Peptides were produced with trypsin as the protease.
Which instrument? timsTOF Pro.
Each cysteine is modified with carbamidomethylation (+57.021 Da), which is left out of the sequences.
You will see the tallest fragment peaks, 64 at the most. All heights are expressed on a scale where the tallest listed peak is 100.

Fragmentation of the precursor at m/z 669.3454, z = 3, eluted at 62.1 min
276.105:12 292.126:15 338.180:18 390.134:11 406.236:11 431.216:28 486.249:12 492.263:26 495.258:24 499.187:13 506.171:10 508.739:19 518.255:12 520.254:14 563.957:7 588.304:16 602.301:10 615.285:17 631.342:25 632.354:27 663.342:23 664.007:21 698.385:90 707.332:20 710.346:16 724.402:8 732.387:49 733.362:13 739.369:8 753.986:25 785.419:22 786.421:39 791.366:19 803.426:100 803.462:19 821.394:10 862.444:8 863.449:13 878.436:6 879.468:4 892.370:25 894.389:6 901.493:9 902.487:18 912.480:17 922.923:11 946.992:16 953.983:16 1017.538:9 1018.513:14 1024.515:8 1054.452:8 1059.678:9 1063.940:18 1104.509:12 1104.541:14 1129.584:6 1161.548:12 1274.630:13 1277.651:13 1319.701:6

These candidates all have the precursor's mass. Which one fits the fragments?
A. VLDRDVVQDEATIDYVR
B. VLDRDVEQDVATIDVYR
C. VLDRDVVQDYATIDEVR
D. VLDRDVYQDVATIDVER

D.

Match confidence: 0.99
Marked peaks: 518.255 is y4, 631.342 is y5, 732.387 is y6, 803.426 is y7, 902.487 is y8, 1017.538 is y9, 953.983 is y16++, 698.385 is b6, 495.258 is b8++, 1104.541 is b9, 602.301 is b10++, 1274.630 is b11, 785.419 is y7-H2O, 486.249 is b8-H2O++, 663.342 is parent-H2O+++